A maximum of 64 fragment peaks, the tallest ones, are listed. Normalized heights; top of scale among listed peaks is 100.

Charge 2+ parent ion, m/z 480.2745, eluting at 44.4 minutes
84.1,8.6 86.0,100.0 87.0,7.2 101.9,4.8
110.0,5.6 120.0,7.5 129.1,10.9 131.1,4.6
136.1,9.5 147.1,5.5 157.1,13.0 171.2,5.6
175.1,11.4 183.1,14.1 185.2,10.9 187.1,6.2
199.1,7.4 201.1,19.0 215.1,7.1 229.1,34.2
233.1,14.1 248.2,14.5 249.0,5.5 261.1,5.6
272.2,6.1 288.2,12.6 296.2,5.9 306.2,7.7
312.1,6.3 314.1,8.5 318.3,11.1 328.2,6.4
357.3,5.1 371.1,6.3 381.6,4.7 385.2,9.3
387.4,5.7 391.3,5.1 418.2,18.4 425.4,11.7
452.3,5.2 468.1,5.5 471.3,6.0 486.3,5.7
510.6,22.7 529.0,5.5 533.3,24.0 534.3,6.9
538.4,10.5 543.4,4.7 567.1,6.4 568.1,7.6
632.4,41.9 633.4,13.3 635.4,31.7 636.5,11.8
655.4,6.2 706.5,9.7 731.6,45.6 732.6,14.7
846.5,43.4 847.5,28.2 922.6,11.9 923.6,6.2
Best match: IDVVDGITK [very high]
PTMs: none
Formula: C42H74N10O15
Matched intensity: 39%
Cleavages seen: 7 of 8
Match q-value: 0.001
Protein: Transmembrane protein (TGME49_252390, A0A125YX73)
Protein positions: 59-67
Protein's organism: Toxoplasma gondii
Measured neutral mass: 958.534 Da
Order taken from the database: G6-I7
Peaks accounted for:
- 147.1: y1 +K
- 248.2: y2 +T
- 418.2: y4 +GI
- 533.3: y5 +D
- 632.4: y6 +V
- 731.6: y7 +V
- 846.5: y8 +D
- 229.1: b2 +ID
- 328.2: b3 +V
- 129.1: y1-H2O
- 201.1: a2
- 534.3: y5 isotope
- 633.4: y6 isotope
- 732.6: y7 isotope
- 847.5: y8 isotope

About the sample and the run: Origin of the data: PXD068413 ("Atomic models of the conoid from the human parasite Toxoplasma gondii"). Sample organism: Toxoplasma gondii. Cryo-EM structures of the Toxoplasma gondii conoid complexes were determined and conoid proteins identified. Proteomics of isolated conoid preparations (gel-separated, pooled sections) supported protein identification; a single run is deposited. Enzyme used for proteolysis: trypsin. These spectra were measured on Orbitrap Eclipse. Fragments were measured at unit resolution, so match them within 0.5 m/z.